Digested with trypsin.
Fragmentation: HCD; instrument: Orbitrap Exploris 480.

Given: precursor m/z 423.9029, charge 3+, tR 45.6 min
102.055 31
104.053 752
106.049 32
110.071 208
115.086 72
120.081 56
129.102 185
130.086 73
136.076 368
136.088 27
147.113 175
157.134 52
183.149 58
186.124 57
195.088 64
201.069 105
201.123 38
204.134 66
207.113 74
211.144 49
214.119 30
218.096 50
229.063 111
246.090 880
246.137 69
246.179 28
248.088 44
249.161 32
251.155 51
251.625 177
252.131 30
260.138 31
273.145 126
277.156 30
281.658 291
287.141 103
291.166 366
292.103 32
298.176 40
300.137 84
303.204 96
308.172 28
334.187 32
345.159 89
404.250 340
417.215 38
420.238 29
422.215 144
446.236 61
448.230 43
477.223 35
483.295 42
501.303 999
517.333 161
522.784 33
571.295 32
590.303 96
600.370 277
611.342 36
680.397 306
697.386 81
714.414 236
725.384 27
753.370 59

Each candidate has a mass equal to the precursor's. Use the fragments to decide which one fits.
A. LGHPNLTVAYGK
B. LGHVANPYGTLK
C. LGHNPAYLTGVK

Answer: C

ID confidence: 0.99
Fragment ions: 147.113 (y1 +K); 246.179 (y2 +V); 303.204 (y3 +G); 404.250 (y4 +T); 517.333 (y5 +L); 680.397 (y6 +Y); 308.172 (b3 +LGH); 422.215 (b4 +N); 260.138 (b5^2 +P); 590.303 (b6 +A); 753.370 (b7 +Y); 129.102 (y1-H2O); 130.086 (y1-NH3); 251.625 (b5-NH3^2); 287.141 (b6-NH3^2); 110.071 (imm(H)); 136.076 (imm(Y))
Another precursor seems to contribute: MNVPISGK [z=2] - 204.134 (y2); 246.090 (b2); 291.166 (y3); 345.159 (b3); 501.303 (y5); 600.370 (y6); 714.414 (y7)